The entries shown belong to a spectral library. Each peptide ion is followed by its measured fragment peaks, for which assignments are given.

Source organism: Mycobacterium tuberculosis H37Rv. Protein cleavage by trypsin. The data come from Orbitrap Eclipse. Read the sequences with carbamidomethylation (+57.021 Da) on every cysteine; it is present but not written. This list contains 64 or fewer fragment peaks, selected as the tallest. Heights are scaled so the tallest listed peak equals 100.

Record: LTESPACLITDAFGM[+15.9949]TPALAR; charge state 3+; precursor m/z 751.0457
mz=120.0809 | abundance=28 | assignment=immonium F; mz=157.1335 | abundance=21; mz=175.1191 | abundance=23 | assignment=y1; mz=185.1287 | abundance=19; mz=187.1444 | abundance=13 | assignment=a2; mz=197.1286 | abundance=15 | assignment=b2-H2O; mz=215.1393 | abundance=17 | assignment=b2; mz=217.0823 | abundance=13
mz=246.1567 | abundance=17 | assignment=y2; mz=284.1975 | abundance=11; mz=311.1358 | abundance=61; mz=325.1878 | abundance=11; mz=326.1729 | abundance=15 | assignment=b3-H2O; mz=330.1917 | abundance=29; mz=359.1570 | abundance=11; mz=396.2253 | abundance=11
mz=442.2114 | abundance=11 | assignment=internal PACL; mz=446.2372 | abundance=14; mz=507.2579 | abundance=12; mz=525.2676 | abundance=17; mz=527.3314 | abundance=60 | assignment=y5; mz=559.3195 | abundance=12; mz=589.2961 | abundance=18; mz=628.3792 | abundance=26 | assignment=y6
mz=630.3557 | abundance=10; mz=688.3604 | abundance=17; mz=699.8785 | abundance=16; mz=744.3972 | abundance=16; mz=756.4163 | abundance=11; mz=759.3378 | abundance=14 | assignment=b7; mz=768.4374 | abundance=31 | assignment=y8-CH4SO; mz=775.4140 | abundance=17 | assignment=y7
mz=782.3694 | abundance=29; mz=814.4324 | abundance=12 | assignment=y8-H2O; mz=819.4050 | abundance=27; mz=820.4185 | abundance=13; mz=820.9417 | abundance=21; mz=832.4355 | abundance=54 | assignment=y8; mz=854.4105 | abundance=13 | assignment=b8-H2O; mz=870.4741 | abundance=11
mz=872.4392 | abundance=43; mz=889.4410 | abundance=9; mz=895.4528 | abundance=12; mz=905.9943 | abundance=11; mz=915.5042 | abundance=16 | assignment=y9-CH4SO; mz=929.4786 | abundance=100; mz=947.4611 | abundance=48; mz=963.5047 | abundance=12
mz=979.5026 | abundance=28 | assignment=y9; mz=986.5269 | abundance=10; mz=1012.0354 | abundance=10; mz=1028.5475 | abundance=34; mz=1031.5582 | abundance=11; mz=1050.5392 | abundance=13 | assignment=y10; mz=1060.5449 | abundance=32; mz=1099.5764 | abundance=14
mz=1100.5746 | abundance=17; mz=1131.5811 | abundance=16; mz=1165.5668 | abundance=11 | assignment=y11; mz=1201.5918 | abundance=11; mz=1202.6074 | abundance=12; mz=1218.6133 | abundance=35; mz=1266.6130 | abundance=13 | assignment=y12; mz=1317.6855 | abundance=12
Assignment confidence: 99%

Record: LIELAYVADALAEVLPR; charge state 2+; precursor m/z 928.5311
mz=120.0800 | abundance=11; mz=129.1016 | abundance=4; mz=136.0748 | abundance=8 | assignment=immonium Y; mz=173.1275 | abundance=7; mz=175.1179 | abundance=10 | assignment=y1; mz=181.6544 | abundance=8; mz=185.1275 | abundance=4 | assignment=internal LA; mz=197.1273 | abundance=6
mz=199.1794 | abundance=28 | assignment=a2; mz=201.1216 | abundance=6; mz=215.1378 | abundance=5 | assignment=internal IE-CO; mz=225.1224 | abundance=3 | assignment=internal IE-H2O; mz=227.1747 | abundance=22 | assignment=b2; mz=242.1505 | abundance=4; mz=243.1328 | abundance=10 | assignment=internal IE; mz=255.1436 | abundance=8 | assignment=y2-NH3
mz=272.1707 | abundance=40 | assignment=y2; mz=296.1598 | abundance=4 | assignment=internal ELA-H2O; mz=298.2114 | abundance=4; mz=314.1710 | abundance=10 | assignment=internal ELA; mz=330.1900 | abundance=4; mz=334.1756 | abundance=4 | assignment=internal AYV; mz=348.1922 | abundance=5 | assignment=internal LAY; mz=356.2176 | abundance=39 | assignment=b3
mz=382.2340 | abundance=4; mz=385.2541 | abundance=16 | assignment=y3; mz=427.2546 | abundance=22 | assignment=internal IELA; mz=431.2287 | abundance=4; mz=469.3028 | abundance=6 | assignment=b4; mz=477.2358 | abundance=8 | assignment=internal ELAY; mz=484.3226 | abundance=11 | assignment=y4; mz=495.3225 | abundance=3
mz=512.3430 | abundance=4 | assignment=a5; mz=526.3214 | abundance=4; mz=540.3394 | abundance=10 | assignment=b5; mz=576.2991 | abundance=7; mz=590.3167 | abundance=9; mz=613.3677 | abundance=12 | assignment=y5; mz=647.3364 | abundance=3; mz=675.4040 | abundance=4 | assignment=a6
mz=684.4017 | abundance=22 | assignment=y6; mz=689.3834 | abundance=5; mz=691.3835 | abundance=3; mz=703.4019 | abundance=7 | assignment=b6; mz=704.3958 | abundance=4; mz=760.4156 | abundance=4; mz=766.3379 | abundance=4; mz=797.4891 | abundance=16 | assignment=y7
mz=810.3932 | abundance=9; mz=868.5250 | abundance=32 | assignment=y8; mz=922.4373 | abundance=3; mz=923.4761 | abundance=6; mz=983.5500 | abundance=45 | assignment=y9; mz=1018.5671 | abundance=3; mz=1036.5493 | abundance=4; mz=1037.5267 | abundance=3
mz=1054.5906 | abundance=100 | assignment=y10; mz=1139.5649 | abundance=6; mz=1153.6582 | abundance=65 | assignment=y11; mz=1238.6370 | abundance=6; mz=1239.6584 | abundance=5; mz=1316.7234 | abundance=69 | assignment=y12; mz=1387.7594 | abundance=32 | assignment=y13; mz=1500.8514 | abundance=9 | assignment=y14
Assignment confidence: 99%

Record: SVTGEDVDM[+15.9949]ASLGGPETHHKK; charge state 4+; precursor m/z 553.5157
mz=129.1021 | abundance=10 | assignment=y1-H2O; mz=155.1178 | abundance=10; mz=159.0761 | abundance=11; mz=159.1126 | abundance=88 | assignment=a2; mz=173.1284 | abundance=23; mz=175.1188 | abundance=24; mz=183.0767 | abundance=14; mz=187.1077 | abundance=30 | assignment=b2
mz=200.1030 | abundance=24; mz=201.1234 | abundance=17; mz=203.1214 | abundance=26; mz=231.1164 | abundance=15; mz=263.0673 | abundance=7; mz=275.2071 | abundance=8 | assignment=y2; mz=330.1921 | abundance=56; mz=374.2146 | abundance=9
mz=403.1449 | abundance=12 | assignment=internal TGED; mz=404.1924 | abundance=16; mz=438.7375 | abundance=8 | assignment=y7(2+); mz=453.7106 | abundance=20; mz=467.2503 | abundance=14 | assignment=y8(2+); mz=487.3003 | abundance=7; mz=495.7593 | abundance=32 | assignment=y9(2+); mz=496.7684 | abundance=46
mz=504.2351 | abundance=28; mz=509.7575 | abundance=7; mz=513.2565 | abundance=7; mz=517.2767 | abundance=41; mz=532.2921 | abundance=9 | assignment=y4-NH3; mz=535.2875 | abundance=100; mz=536.2844 | abundance=40; mz=545.2689 | abundance=12
mz=560.2812 | abundance=12; mz=595.8206 | abundance=35 | assignment=y11(2+); mz=604.3067 | abundance=17; mz=616.3413 | abundance=15; mz=631.3307 | abundance=41 | assignment=y12(2+); mz=631.8401 | abundance=10; mz=650.3752 | abundance=8 | assignment=y5; mz=675.3123 | abundance=9
mz=704.8561 | abundance=10 | assignment=y13(2+); mz=705.3563 | abundance=11 | assignment=y13(2+) 13C; mz=730.3709 | abundance=15 | assignment=y14-CH4SO(2+); mz=736.3895 | abundance=20; mz=742.3531 | abundance=9; mz=745.3854 | abundance=24; mz=759.3776 | abundance=45; mz=762.3763 | abundance=20 | assignment=y14(2+)
mz=776.3586 | abundance=25; mz=796.4083 | abundance=10; mz=811.9087 | abundance=10 | assignment=y15(2+); mz=812.3975 | abundance=7; mz=842.4165 | abundance=14; mz=869.9229 | abundance=11; mz=875.4251 | abundance=27; mz=887.5004 | abundance=8
mz=895.4759 | abundance=14; mz=896.4679 | abundance=8; mz=906.4117 | abundance=23; mz=907.4455 | abundance=9; mz=908.4508 | abundance=79; mz=990.5132 | abundance=26 | assignment=y9; mz=1007.4598 | abundance=9; mz=1019.4775 | abundance=9
Assignment confidence: 99%

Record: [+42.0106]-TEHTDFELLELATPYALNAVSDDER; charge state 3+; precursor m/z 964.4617
mz=120.0805 | abundance=6 | assignment=immonium F; mz=129.1017 | abundance=4; mz=136.0756 | abundance=5 | assignment=immonium Y; mz=175.1187 | abundance=7 | assignment=y1; mz=181.6523 | abundance=5; mz=181.6694 | abundance=4; mz=183.1493 | abundance=4; mz=197.1280 | abundance=6
mz=211.1441 | abundance=7; mz=243.1350 | abundance=4; mz=304.1635 | abundance=7 | assignment=y2; mz=310.2118 | abundance=4; mz=330.1467 | abundance=5; mz=330.1917 | abundance=100; mz=427.2435 | abundance=16; mz=457.2562 | abundance=11
mz=459.2282 | abundance=5; mz=517.2759 | abundance=7; mz=522.2614 | abundance=4; mz=564.7604 | abundance=4 | assignment=b9(2+); mz=572.3100 | abundance=9; mz=593.3067 | abundance=4; mz=594.2805 | abundance=3; mz=621.2441 | abundance=4 | assignment=y5
mz=659.3754 | abundance=43; mz=661.3199 | abundance=10; mz=662.3045 | abundance=5; mz=675.3190 | abundance=4 | assignment=y12(2+); mz=679.3310 | abundance=9; mz=685.3931 | abundance=8; mz=721.3413 | abundance=4 | assignment=b12(2+); mz=730.3705 | abundance=6
mz=775.3773 | abundance=6; mz=776.3907 | abundance=4; mz=791.3594 | abundance=5 | assignment=y7; mz=842.9788 | abundance=3; mz=851.9971 | abundance=30; mz=893.4601 | abundance=6; mz=898.4957 | abundance=3; mz=900.4600 | abundance=5
mz=902.3617 | abundance=10 | assignment=b7; mz=905.4011 | abundance=7 | assignment=y8; mz=915.4398 | abundance=4; mz=931.4983 | abundance=17; mz=998.5544 | abundance=5; mz=1015.4485 | abundance=16 | assignment=b8; mz=1018.5097 | abundance=4; mz=1019.4938 | abundance=4
mz=1036.5398 | abundance=4; mz=1042.5156 | abundance=4 | assignment=b18-NH3(2+); mz=1060.5402 | abundance=7; mz=1072.5232 | abundance=3; mz=1089.5067 | abundance=4 | assignment=y10; mz=1118.5483 | abundance=4; mz=1121.5735 | abundance=3; mz=1128.5259 | abundance=8 | assignment=b9
mz=1131.5804 | abundance=17; mz=1141.5676 | abundance=4; mz=1149.6266 | abundance=3; mz=1203.6007 | abundance=3; mz=1244.6581 | abundance=8; mz=1257.5763 | abundance=12 | assignment=b10; mz=1349.6385 | abundance=14 | assignment=y12; mz=1472.7722 | abundance=5
Assignment confidence: 99%